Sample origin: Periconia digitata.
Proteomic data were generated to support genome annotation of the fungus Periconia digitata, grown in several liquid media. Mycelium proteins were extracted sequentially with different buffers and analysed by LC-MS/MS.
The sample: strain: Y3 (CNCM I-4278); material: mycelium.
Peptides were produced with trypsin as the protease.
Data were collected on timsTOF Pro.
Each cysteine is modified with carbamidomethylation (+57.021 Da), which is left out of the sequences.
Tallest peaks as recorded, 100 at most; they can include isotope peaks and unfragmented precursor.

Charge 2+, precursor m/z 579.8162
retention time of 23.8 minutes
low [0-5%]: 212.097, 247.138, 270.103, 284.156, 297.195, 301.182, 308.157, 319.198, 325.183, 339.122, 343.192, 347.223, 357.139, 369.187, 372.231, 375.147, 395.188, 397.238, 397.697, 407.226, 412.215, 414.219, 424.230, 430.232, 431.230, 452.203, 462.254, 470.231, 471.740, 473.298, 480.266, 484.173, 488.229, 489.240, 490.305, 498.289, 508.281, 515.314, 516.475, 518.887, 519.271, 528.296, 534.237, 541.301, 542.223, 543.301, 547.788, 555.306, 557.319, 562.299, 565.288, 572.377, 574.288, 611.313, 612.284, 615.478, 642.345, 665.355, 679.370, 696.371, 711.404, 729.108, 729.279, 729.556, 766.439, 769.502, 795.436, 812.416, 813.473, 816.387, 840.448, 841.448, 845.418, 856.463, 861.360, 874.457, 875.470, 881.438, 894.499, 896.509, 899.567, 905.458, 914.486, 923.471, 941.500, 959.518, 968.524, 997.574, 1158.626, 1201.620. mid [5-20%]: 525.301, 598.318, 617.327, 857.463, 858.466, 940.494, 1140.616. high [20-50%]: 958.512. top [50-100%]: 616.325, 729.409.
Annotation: 616.325 [y6], 729.409 [y7], 958.512 [y9], 857.463 [y8], 940.494 [y9-H2O], 858.466 [y8 13C], 598.318 [y6-H2O], 617.327 [y6 13C], 525.301 [b5-H2O], 515.314 [a5], 343.192 [int(LTQ)], 357.139 [int(PGDS)], 519.271 [y5], 412.215 [b4-H2O], 543.301 [b5], 1158.626 [precursor], 325.183 [int(LTQ-H2O)], 881.438 [b9-H2O], 711.404 [y7-H2O], 840.448 [y8-NH3], 347.223 [y3], 959.518 [y9 13C], 430.232 [b4], 812.416 [b8], 941.500 [y9-H2O 13C], 462.254 [y4], 284.156 [b3-H2O], 679.370 [b7-H2O]
Putative IDs:
#1 SLTQLPGDSLK (prob. 99%)
Mods: none | Formula: C50H87N13O18 | Monoisotopic mass: 1157.6292 Da | Precursor mass error: -9.8 ppm | Explained intensity: 75% | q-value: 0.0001 | From protein: Phospholipase (PDIGIT_LOCUS5390, A0A9W4UDL1) | Location: 253-263 | Organism: Periconia digitata | Precursor neutral mass: 1157.618 Da | Specificity: one end was not made by the enzyme | Order not shown by the fragments: S1-L2, S9-K11